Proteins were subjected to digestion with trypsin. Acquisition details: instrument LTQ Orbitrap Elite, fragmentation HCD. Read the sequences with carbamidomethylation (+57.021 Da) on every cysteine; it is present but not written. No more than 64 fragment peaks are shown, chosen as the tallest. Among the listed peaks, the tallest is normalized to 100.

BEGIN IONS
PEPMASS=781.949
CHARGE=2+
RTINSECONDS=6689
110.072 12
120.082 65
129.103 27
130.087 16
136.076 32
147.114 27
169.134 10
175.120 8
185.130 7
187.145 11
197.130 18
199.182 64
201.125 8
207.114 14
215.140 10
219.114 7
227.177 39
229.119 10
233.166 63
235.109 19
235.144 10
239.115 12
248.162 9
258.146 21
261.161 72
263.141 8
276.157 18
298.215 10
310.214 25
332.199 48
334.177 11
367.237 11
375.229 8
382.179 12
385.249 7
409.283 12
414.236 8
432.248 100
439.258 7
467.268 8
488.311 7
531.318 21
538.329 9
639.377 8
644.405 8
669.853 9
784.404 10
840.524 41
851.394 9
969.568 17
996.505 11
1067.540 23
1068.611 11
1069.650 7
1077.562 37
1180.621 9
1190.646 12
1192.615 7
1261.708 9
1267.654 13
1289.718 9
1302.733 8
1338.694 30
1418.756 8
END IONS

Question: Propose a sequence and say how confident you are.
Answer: LFAYVEPVIVPSTK (confident)

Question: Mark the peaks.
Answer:
mz,ion
147.114,y1
248.162,y2
432.248,y4
531.318,y5
644.405,y6
840.524,y8
969.568,y9
1302.733,y12
261.161,b2
332.199,b3
129.103,y1-H2O
130.087,y1-NH3
414.236,y4-H2O
233.166,a2
169.134,internal PV-CO
197.130,internal PV
201.125,internal VE-CO
207.114,internal AY-CO
219.114,internal FA
229.119,internal VE
235.109,internal AY
235.144,internal YV-CO
263.141,internal YV
310.214,internal PVI
334.177,internal AYV
382.179,internal FAY
409.283,internal PVIV
439.258,internal EPVI
120.082,F immonium
136.076,Y immonium

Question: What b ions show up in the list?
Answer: b2 and b3.